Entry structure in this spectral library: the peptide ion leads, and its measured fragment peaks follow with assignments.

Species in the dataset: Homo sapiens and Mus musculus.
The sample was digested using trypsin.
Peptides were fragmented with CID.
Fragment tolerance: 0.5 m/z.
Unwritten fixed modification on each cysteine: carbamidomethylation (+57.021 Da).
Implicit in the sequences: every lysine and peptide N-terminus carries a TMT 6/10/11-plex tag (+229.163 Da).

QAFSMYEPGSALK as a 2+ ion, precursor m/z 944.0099
[1734.99, 8%]
[1733.55, 19%]
[1732.37, 15%]
[1731.47, 23%]
[1730.35, 15%]
[1729.36, 11%]
[1713.37, 12%]
[1659.51, 9%]
[1546.56, 11%]
[1531.09, 10%]
[1530.29, 25%]
[1529.37, 10%]
[1513.28, 24%]
[1512.29, 13%]
[1459.45, 20%]
[1418.59, 8%]
[1400.24, 13%]
[1313.60, 13%]
[1312.52, 28%]
[1311.47, 10%] [y10+]
[1305.27, 22%]
[1271.23, 15%]
[1225.27, 15%]
[1191.55, 12%]
[1129.03, 9%]
[1095.39, 9%]
[1094.31, 28%]
[1088.54, 35%]
[1087.33, 92%]
[1086.23, 55%] [b7+]
[1043.49, 20%]
[1029.18, 13%]
[1020.69, 18%]
[971.89, 16%]
[958.45, 14%] [b6+ iso1]
[957.26, 24%] [b6+]
[936.18, 29%]
[935.52, 23%]
[930.31, 12%] [y7+]
[926.79, 22%]
[926.07, 11%]
[914.33, 9%] [y7-NH3+ iso1]
[913.39, 23%] [y7-NH3+]
[912.45, 8%] [y7-H2O+]
[866.27, 9%]
[847.26, 10%]
[846.40, 48%]
[802.37, 77%]
[801.38, 100%] [y6+]
[794.88, 17%]
[789.39, 12%]
[664.28, 11%]
[663.16, 18%] [b4+]
[655.28, 11%]
[648.06, 10%]
[645.12, 8%] [b4-H2O+]
[618.38, 10%]
[577.40, 10%]
[576.29, 16%] [b3+]
[489.35, 27%] [y2+]
[471.28, 23%] [y2-H2O+]
[429.16, 11%] [b2+]
[376.40, 30%] [y1+]
[358.16, 21%] [b1+]
Assignment confidence: 0.99